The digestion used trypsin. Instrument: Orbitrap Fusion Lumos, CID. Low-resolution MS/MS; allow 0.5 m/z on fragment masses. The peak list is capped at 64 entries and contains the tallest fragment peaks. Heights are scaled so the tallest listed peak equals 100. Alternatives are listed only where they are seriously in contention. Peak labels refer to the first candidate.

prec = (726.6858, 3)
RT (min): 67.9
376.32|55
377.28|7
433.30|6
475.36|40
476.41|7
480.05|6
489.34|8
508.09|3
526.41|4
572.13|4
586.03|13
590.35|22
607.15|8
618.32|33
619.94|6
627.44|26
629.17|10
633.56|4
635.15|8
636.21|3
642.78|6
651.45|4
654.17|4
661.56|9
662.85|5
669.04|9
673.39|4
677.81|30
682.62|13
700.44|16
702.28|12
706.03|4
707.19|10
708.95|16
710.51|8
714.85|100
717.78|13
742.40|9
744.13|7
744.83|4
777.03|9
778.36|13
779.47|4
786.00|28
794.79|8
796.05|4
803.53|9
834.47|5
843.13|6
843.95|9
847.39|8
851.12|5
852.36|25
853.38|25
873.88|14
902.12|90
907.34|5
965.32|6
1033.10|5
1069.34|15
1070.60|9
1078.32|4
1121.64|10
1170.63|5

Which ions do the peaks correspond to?
- 376.32: y_1
- 377.28: y_1 isotope
- 475.36: y_2
- 476.41: y_2 isotope
- 586.03: b_8++
- 590.35: y_3
- 619.94: y_9++
- 627.44: b_9-H2O++
- 673.39: y_4-H2O
- 778.36: y_5
- 779.47: y_5 isotope
- 786.00: b_12-H2O++
- 794.79: b_12++
- 803.53: b_13-H3PO4++
- 902.12: b_14++
- 907.34: y_6
- 1069.34: b_7
- 1170.63: b_8

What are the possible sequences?
[TMT6plex]-DLS[Phospho]EVSETTESTDVK[TMT6plex]
Conf.: very likely, 85%
Could also be: [TMT6plex]-DLSEVS[Phospho]ETTESTDVK[TMT6plex] [long shot, 10%]

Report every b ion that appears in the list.
b7, b8, b12 and b14.